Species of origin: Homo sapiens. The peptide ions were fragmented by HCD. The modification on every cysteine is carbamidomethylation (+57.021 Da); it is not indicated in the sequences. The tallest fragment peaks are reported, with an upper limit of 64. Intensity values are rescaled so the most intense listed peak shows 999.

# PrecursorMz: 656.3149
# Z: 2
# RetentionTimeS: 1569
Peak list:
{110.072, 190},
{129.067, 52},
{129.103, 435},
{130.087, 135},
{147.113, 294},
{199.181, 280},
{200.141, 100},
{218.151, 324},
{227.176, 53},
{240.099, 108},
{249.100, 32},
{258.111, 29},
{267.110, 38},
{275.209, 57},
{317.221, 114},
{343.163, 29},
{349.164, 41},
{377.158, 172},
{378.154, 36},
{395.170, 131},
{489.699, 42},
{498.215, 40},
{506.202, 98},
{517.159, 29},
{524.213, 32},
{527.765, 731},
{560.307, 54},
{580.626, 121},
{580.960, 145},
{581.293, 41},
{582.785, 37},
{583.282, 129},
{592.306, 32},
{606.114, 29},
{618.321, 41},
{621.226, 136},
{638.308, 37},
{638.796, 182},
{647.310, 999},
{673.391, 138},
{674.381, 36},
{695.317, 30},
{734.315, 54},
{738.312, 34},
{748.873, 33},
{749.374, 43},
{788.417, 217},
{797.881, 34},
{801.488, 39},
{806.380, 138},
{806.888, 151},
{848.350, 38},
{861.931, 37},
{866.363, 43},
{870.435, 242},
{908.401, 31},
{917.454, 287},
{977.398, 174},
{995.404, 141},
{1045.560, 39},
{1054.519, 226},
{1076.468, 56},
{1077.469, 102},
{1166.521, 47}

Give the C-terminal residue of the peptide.
Lysine, i.e. K.

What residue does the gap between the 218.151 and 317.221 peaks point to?
Difference 99.070, in line with valine (V) (residue mass 99.068).

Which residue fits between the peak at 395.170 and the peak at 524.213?
The observed gap, 129.043, agrees with the residue mass of glutamate (E), 129.043.

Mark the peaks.
y1 (147.113) | y2 (218.151) | y3 (317.221) | y5 (560.307) | y6 (673.391) | y7 (788.417) | y8 (917.454) | y9 (1054.519) | y9 2+ (527.765) | b2 (258.111) | b3 (395.170) | b4 (524.213) | b7 (866.363) | b8 (995.404) | b8 2+ (498.215) | y1-H2O (129.103) | y1-NH3 (130.087) | y2-H2O (200.141) | y10-H2O 2+ (582.785) | y10-NH3 2+ (583.282) | b2-H2O (240.099) | b3-H2O (377.158) | b4-H2O (506.202) | b5-H2O (621.226) | b6-H2O (734.315) | b7-H2O (848.350) | b8-H2O (977.398) | b8-NH3 2+ (489.699) | b9-H2O (1076.468) | b9-NH3 (1077.469) | p-H2O 2+ (647.310) | internal HE-H2O (249.100) | internal HE (267.110) | internal DLN (343.163) | imm(H) (110.072)

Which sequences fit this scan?
1. EQHEDLNEVAK: secure

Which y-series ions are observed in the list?
y1, y2, y3, y5, y6, y7, y8 and y9.

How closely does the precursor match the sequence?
+3.8 ppm, based on a calculated m/z of 656.3124.